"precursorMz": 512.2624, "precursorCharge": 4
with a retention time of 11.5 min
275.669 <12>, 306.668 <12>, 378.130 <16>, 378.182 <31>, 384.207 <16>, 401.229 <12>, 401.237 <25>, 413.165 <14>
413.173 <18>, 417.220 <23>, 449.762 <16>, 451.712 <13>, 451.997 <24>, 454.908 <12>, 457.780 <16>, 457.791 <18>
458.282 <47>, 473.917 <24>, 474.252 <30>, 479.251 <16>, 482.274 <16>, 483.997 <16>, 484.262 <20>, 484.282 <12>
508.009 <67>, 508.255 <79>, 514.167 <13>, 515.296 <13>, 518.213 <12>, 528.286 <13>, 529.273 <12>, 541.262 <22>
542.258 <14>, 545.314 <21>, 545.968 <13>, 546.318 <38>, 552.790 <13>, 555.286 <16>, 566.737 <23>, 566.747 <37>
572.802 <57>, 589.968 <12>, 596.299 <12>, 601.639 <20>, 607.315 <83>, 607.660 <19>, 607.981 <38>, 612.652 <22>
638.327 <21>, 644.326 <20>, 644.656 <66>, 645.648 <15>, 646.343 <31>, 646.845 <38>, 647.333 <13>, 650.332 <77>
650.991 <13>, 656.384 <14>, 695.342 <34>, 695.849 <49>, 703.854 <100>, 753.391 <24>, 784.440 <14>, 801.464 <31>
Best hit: PEGEKVDFDDIQKKRQN, 0.99
Modified residues: none; Formula: C87H140N26O31; Theoretical neutral mass: 2045.0178 Da; Precursor mass error: +1.3 ppm; Backbone bonds with an ion: 12 of 16; Protein's organism: Mus musculus
Identified fragments: 417.220: y3, 545.314: y4, 801.464: y6, 401.237: y6++, 457.780: y7++, 515.296: y8++, 572.802: y9++, 646.343: y10++, 703.854: y11++, 753.391: y12++, 607.315: y15+++, 650.332: y16+++, 413.165: b4, 541.262: b5, 378.182: b7++, 451.712: b8++, 566.747: b10++, 528.286: y4-NH3, 656.384: y5-NH3, 784.440: y6-NH3, 695.342: y11-NH3++, 508.009: prec-NH3++++, 378.130: internal-DFD, 508.255: prec-NH3++++ M+1, 646.845: y10++ M+1, 695.849: y11-NH3++ M+1

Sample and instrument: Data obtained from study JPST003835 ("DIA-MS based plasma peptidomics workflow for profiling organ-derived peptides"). Sampled organism(s): Mus musculus. Experimental condition: material: muscle; extract: endogenous peptide extract. The peptides went into the measurement without being digested by a protease. The peptides were measured on timsTOF HT.